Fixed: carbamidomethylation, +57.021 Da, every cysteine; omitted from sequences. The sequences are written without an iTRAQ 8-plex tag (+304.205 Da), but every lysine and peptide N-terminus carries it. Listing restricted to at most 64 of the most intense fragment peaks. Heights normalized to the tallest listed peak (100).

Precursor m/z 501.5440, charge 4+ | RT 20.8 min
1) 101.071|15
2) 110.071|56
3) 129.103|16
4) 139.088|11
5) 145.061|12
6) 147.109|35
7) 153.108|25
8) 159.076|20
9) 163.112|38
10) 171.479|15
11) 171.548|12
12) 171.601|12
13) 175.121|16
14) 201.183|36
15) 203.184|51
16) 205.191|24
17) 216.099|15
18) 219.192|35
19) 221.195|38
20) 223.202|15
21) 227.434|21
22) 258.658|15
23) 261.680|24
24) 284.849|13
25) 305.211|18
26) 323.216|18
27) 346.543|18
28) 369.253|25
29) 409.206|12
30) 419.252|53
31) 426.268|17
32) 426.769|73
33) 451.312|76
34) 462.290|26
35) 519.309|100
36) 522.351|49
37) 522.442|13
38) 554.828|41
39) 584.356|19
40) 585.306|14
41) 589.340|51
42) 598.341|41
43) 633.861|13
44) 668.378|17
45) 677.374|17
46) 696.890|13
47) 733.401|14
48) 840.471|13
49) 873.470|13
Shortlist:
#1 KDANASASGAAK: near certain
Modified residues: only the fixed ones
Formula: C64[13C]21H147N24[15N]3O27
Theoretical neutral mass: 2002.1575 Da
Matched intensity: 46%
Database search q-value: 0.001
Observed mass: 2002.147 Da
Assignments:
1) 101.071|15 unknown
2) 110.071|56 unknown
3) 129.103|16 unknown
4) 139.088|11 unknown
5) 145.061|12 internal-SG
6) 147.109|35 unknown
7) 153.108|25 unknown
8) 159.076|20 internal-AS
9) 163.112|38 unknown
10) 171.479|15 unknown
11) 171.548|12 unknown
12) 171.601|12 unknown
13) 175.121|16 unknown
14) 201.183|36 unknown
15) 203.184|51 unknown
16) 205.191|24 unknown
17) 216.099|15 unknown
18) 219.192|35 unknown
19) 221.195|38 unknown
20) 223.202|15 unknown
21) 227.434|21 unknown
22) 258.658|15 unknown
23) 261.680|24 y2++
24) 284.849|13 unknown
25) 305.211|18 tag ion
26) 323.216|18 unknown
27) 346.543|18 unknown
28) 369.253|25 b1++
29) 409.206|12 unknown
30) 419.252|53 unknown
31) 426.268|17 unknown
32) 426.769|73 b2++
33) 451.312|76 y1
34) 462.290|26 b3++
35) 519.309|100 b4++
36) 522.351|49 y2
37) 522.442|13 unknown
38) 554.828|41 b5++
39) 584.356|19 unknown
40) 585.306|14 unknown
41) 589.340|51 b6-H2O++
42) 598.341|41 b6++
43) 633.861|13 b7++
44) 668.378|17 b8-H2O++
45) 677.374|17 b8++
46) 696.890|13 b9-H2O++
47) 733.401|14 unknown
48) 840.471|13 unknown
49) 873.470|13 unknown

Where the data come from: The sample was sourced from Capra hircus. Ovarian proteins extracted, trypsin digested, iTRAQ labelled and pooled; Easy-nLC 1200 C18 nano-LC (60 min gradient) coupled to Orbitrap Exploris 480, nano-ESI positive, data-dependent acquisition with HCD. Conditions of this sample: strain: Anhui white goat; material: ovary; itraq mix: prepubertal and pubertal ovaries. Protease: trypsin.